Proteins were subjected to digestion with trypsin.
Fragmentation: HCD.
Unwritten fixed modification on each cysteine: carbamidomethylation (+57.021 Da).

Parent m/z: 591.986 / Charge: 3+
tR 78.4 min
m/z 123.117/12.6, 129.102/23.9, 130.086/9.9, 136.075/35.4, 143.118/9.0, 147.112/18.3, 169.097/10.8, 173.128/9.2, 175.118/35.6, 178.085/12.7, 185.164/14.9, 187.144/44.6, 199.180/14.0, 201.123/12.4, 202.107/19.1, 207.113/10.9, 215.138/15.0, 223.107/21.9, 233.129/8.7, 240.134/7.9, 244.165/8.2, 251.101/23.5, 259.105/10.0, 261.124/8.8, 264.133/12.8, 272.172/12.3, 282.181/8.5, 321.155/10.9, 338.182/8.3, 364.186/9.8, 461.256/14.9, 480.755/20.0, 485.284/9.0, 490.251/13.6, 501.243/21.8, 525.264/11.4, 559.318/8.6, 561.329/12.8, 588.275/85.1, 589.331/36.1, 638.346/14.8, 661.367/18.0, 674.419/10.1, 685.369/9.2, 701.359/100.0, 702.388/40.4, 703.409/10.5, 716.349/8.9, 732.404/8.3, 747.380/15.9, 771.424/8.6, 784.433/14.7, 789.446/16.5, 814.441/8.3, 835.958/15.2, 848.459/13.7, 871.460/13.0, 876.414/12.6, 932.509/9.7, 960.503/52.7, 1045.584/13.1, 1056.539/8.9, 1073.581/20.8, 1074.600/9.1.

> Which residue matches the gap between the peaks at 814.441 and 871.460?
The spacing of 57.019 matches glycine (G), whose residue mass is 57.021.

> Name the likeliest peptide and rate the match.
1. RWFVLSNGLLSYYR (99%)

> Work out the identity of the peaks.
136.075	imm. Y
173.128	internal-LS-CO
175.118	y1
201.123	internal-LS
223.107	internal-SY-CO
251.101	internal-SY
259.105	internal-SNG
321.155	y2-NH3
338.182	y2
364.186	internal-LSY
480.755	b8++
490.251	b3
501.243	y3
561.329	a4
588.275	y4
589.331	b4
701.359	y5
771.424	b6-H2O
789.446	b6
814.441	y6
871.460	y7
932.509	a8
960.503	b8
1045.584	a9
1073.581	b9

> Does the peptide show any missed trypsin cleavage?
Cleavage did not occur after R1; the total is 1.

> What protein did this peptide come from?
Oxysterol-binding protein 1 (Osbp, Q3B7Z2), residues 106 to 119.